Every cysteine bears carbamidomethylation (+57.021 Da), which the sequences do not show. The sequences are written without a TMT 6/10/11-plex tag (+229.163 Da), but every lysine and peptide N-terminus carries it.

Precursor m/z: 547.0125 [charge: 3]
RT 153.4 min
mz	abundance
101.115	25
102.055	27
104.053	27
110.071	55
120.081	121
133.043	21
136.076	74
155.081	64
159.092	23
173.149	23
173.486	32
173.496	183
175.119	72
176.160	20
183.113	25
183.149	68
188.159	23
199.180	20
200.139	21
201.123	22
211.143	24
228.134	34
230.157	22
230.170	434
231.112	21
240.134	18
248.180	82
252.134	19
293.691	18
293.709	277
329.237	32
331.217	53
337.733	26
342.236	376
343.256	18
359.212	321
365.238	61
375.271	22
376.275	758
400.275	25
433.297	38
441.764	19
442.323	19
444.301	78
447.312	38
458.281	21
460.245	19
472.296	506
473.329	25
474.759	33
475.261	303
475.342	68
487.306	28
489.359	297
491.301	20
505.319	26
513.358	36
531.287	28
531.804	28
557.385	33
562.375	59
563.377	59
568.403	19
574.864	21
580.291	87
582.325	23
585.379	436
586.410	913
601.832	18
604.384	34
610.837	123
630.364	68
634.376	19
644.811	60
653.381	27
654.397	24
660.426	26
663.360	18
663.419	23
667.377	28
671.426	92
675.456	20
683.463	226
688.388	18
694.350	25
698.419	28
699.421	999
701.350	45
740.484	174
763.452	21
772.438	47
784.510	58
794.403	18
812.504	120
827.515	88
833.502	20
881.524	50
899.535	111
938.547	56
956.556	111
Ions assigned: 376.28 y1 +K | 489.36 y2 +L | 586.41 y3 +P | 293.71 y3++ | 683.46 y4 +P | 342.24 y4++ | 740.48 y5 +G | 827.52 y6 +S | 359.21 b1 +E | 472.30 b2 +I | 585.38 b3 +L | 699.42 b4 +N | 812.50 b5 +I | 899.54 b6 +S | 956.56 b7 +G | 568.40 y3-H2O | 881.52 b6-H2O | 938.55 b7-H2O | 331.22 a1 | 444.30 a2 | 557.39 a3 | 671.43 a4 | 784.51 a5 | 155.08 GP internal | 183.11 IS-H2O internal | 183.15 PL-CO internal | 200.14 LN-CO internal | 201.12 IS internal | 211.14 PL internal | 228.13 LN internal | 252.13 GPP internal | 102.06 imm E | 230.17 whole tag
Putative peptide: EILNISGPPLK
Assignment confidence: very high
Close rivals: none found
Monoisotopic mass: 1638.0122 Da; Mass error: +2.1 ppm; Intensity explained: 71%; Backbone bonds with an ion: 10 of 10; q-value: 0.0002; Precursor neutral mass: 1638.016 Da; Order taken from the database: none

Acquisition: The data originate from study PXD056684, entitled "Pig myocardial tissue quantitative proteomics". This one is from Sus scrofa domesticus. Sample details: strain: Large White; material: myocardial tissue. Peptides were produced with trypsin as the protease. Acquired on Orbitrap Fusion with HCD.